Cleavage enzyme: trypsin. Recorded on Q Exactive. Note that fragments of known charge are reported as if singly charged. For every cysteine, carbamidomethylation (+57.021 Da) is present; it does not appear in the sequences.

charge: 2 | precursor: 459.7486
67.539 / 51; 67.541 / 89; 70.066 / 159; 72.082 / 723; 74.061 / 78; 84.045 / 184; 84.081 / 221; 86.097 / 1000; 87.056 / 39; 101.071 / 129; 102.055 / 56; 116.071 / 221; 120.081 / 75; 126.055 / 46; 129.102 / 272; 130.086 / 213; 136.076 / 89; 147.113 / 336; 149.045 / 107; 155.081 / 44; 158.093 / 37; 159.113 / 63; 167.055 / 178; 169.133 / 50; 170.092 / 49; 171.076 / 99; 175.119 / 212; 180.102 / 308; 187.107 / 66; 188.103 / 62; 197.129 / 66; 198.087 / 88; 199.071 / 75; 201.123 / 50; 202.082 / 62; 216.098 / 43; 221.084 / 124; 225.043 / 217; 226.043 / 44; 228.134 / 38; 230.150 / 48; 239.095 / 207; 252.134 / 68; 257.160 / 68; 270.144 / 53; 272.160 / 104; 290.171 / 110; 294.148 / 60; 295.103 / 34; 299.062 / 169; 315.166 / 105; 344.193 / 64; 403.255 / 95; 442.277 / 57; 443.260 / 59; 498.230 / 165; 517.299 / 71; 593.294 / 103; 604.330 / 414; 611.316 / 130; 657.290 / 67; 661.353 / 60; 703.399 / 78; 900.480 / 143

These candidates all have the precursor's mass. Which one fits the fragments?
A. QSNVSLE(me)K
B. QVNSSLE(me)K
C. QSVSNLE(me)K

Candidate C, QSVSNLE(me)K. Compare the matched b and y ions: 5 for A, 4 for B and 8 for C.

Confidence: 90%
Ions assigned: 72.08 [imm(V)], 84.05 [imm(Q-NH3)], 84.08 [imm(K-NH3)], 86.10 [imm(L/I)], 87.06 [imm(N)], 101.07 [a1], 129.10 [y1-H2O], 130.09 [y1-NH3], 147.11 [y1], 159.11 [internal SV-CO], 187.11 [internal SV], 188.10 [a2], 198.09 [b2-H2O], 199.07 [b2-NH3], 202.08 [internal SN], 216.10 [b2], 228.13 [internal NL], 272.16 [y2-H2O], 290.17 [y2], 315.17 [b3], 403.26 [y3], 498.23 [b5-H2O], 517.30 [y4], 604.33 [y5], 611.32 [b6-H2O], 703.40 [y6]